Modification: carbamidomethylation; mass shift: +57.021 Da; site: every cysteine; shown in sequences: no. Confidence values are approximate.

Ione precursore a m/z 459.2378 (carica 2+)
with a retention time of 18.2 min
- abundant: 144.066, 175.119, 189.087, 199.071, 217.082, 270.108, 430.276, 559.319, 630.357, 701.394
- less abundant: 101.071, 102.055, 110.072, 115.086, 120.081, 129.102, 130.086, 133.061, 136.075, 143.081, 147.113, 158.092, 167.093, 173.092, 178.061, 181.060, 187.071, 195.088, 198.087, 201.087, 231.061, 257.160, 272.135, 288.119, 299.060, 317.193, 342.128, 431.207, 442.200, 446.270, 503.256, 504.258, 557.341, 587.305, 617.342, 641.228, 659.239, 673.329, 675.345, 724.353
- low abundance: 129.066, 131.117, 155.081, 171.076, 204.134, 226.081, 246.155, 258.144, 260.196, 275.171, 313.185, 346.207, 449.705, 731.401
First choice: DTAAEIAAR
Conf.: 99%
Modifications: none
Formula: C37H64N12O15
Precursor error: -0.4 ppm
Intensity explained: 53%
Bonds covered: 7 of 8
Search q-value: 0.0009
From protein: Probable oxidoreductase EphD (ephD, P9WGS3)
Location: 363-371
Species: Mycobacterium tuberculosis
Precursor neutral mass: 916.461 Da
Order not fixed by the main ion series: D1-T2
Fragment matches:
175.119  y1
246.155  y2
317.193  y3
430.276  y4
559.319  y5
630.357  y6
701.394  y7
217.082  b2
288.119  b3
158.092  y1-17
199.071  b2-18
270.108  b3-18
189.087  a2
115.086  int. AA-28
143.081  int. AA
155.081  int. TA-18
173.092  int. TA
201.087  int. AE
102.055  E immonium

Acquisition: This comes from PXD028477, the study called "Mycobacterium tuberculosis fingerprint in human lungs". The study covers Homo sapiens and Mycobacterium tuberculosis H37Rv. Recorded for this sample: material: exhaled breath condensate; extract: total protein, trypsin digest. enzyme=trypsin. Mass spectrometer used: Q Exactive HF-X.